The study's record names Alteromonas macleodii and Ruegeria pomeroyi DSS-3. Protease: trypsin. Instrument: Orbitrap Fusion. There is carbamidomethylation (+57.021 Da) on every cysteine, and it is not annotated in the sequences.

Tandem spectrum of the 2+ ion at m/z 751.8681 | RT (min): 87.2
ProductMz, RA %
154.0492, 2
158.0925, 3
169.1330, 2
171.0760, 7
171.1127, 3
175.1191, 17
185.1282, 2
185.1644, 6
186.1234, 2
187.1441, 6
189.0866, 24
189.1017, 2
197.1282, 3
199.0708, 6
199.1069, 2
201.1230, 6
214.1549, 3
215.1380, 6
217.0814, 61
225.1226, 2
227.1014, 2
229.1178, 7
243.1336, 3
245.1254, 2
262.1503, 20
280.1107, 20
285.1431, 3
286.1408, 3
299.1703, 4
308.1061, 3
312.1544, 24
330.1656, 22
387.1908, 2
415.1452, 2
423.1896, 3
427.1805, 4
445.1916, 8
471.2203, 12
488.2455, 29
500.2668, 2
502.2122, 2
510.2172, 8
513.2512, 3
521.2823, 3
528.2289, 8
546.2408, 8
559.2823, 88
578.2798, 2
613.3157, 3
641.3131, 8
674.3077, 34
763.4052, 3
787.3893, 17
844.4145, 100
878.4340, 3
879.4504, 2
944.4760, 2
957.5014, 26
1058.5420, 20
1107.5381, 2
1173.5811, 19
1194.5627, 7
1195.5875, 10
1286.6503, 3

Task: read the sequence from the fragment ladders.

The neutral mass is 1501.722 Da for the 2+ precursor at m/z 751.8681.

y series read C-terminus first; origin at water plus a proton (19.018):
y1 175.1191: +156.1013 = R
y2 262.1503: +87.0312 = S
y4 488.2455: +226.0952 = a gap that could be E + P
y5 559.2823: +71.0368 = A
y6 674.3077: +115.0254 = D
y7 787.3893: +113.0816 = L/I
y8 844.4145: +57.0252 = G
y9 957.5014: +113.0869 = L/I
y10 1058.5420: +101.0406 = T
y11 1173.5811: +115.0391 = D
y12 1286.6503: +113.0692 = L/I
Gap between the last y ion and the whole peptide (MH+): 216.08 = a gap that could be D + T, or E + S

Here is the b series, read from the N-terminus and starting from a proton (1.007):
b2 217.0814: +216.0741 = a gap that could be D + T, or E + S
b3 330.1656: +113.0842 = L/I
b4 445.1916: +115.0260 = D
b5 546.2408: +101.0492 = T

Putting the steps together: [216.0741 Da]LDTLGLDA[226.0952 Da]SR. This is not a full sequence. L = Leu or Ile.

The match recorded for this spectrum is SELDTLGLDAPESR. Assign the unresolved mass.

The gap of 216.0741 is SE, calculated 216.075.
The gap of 226.0952 is PE, calculated 226.095.
Total: 1501.726 Da calculated, 1501.722 Da from the precursor.

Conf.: secure
Ion assignments: 175.1191 [y1], 262.1503 [y2], 488.2455 [y4], 559.2823 [y5], 674.3077 [y6], 787.3893 [y7], 844.4145 [y8], 957.5014 [y9], 1058.5420 [y10], 1173.5811 [y11], 1286.6503 [y12], 217.0814 [b2], 330.1656 [b3], 445.1916 [b4], 546.2408 [b5], 158.0925 [y1-NH3], 245.1254 [y2-NH3], 471.2203 [y4-NH3], 578.2798 [y11-H2O++], 199.0708 [b2-H2O], 312.1544 [b3-H2O], 427.1805 [b4-H2O], 528.2289 [b5-H2O], 641.3131 [b6-H2O], 189.0866 [a2], 171.1127 [internal-LG], 187.1441 [internal-TL-CO], 197.1282 [internal-TL-H2O], 199.1069 [internal-PE-CO], 201.1230 [internal-LD-CO], 215.1380 [internal-TL], 225.1226 [internal-EL-H2O], 227.1014 [internal-PE], 229.1178 [internal-LD], 243.1336 [internal-EL], 286.1408 [internal-GLD]
Another precursor seems to contribute: CFSTQDEIQAFR (2+, m/z 751.34): 308.1061 [b2], 521.2823 [y4], 763.4052 [y6], 878.4340 [y7], 1107.5381 [y9]